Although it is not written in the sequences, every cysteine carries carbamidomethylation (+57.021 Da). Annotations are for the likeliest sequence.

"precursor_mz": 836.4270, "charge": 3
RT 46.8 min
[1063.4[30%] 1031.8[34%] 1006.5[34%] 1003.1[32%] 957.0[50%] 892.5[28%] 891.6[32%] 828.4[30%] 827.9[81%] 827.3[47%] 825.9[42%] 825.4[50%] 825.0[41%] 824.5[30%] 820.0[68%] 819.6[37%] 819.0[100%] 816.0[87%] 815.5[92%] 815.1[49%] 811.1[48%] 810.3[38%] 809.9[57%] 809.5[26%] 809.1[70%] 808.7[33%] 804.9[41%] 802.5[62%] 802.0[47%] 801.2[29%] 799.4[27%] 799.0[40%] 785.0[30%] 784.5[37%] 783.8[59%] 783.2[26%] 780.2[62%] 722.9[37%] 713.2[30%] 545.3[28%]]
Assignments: 545.3 (y5-H2O) | 802.5 (b8) | 809.1 (b15++) | 891.6 (y8) | 1006.5 (y9)
Candidates: {"LASVKDTSTEVKELDEQAAAVM[Oxidation]R": "60%", "something else": "40%"}
Observed mass: 2506.259 Da

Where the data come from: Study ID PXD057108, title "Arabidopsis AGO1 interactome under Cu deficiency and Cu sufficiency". Sample: Arabidopsis thaliana. Conditions of this sample: strain: Col-0; material: seedlings; time: 12 days growth; extract: Strep-Tactin affinity purification of TST-AGO1 complexes. The proteins had been digested by trypsin. How were the spectra acquired? On Orbitrap Fusion, using CID. Expect fragment mass errors of up to 0.5 m/z.